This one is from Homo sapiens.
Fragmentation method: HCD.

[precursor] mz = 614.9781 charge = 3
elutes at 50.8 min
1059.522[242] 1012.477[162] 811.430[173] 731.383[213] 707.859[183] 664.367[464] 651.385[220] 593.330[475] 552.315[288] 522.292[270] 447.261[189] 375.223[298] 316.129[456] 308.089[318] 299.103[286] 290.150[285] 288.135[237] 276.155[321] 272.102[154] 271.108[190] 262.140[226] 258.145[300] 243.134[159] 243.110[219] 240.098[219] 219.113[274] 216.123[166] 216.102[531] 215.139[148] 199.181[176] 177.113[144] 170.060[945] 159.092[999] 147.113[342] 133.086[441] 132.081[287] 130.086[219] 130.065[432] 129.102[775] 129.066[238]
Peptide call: WELLNQAQEHFGKDK
Probability: 0.99
Runners-up: n/a
PTMs: none
Formula: C83H123N23O25
Theoretical neutral mass: 1841.9060 Da
Mass error: +3.5 ppm
From protein: Serotransferrin (TF, P02787)
Organism: Homo sapiens
Fragment ions:
m/z 129.102: y1-H2O
m/z 130.086: y1-NH3
m/z 147.113: y1
m/z 159.092: Imm-W
m/z 262.140: y2
m/z 288.135: a2
m/z 316.129: b2
m/z 447.261: y4
m/z 707.859: y12^2
m/z 731.383: y6
m/z 1059.522: y9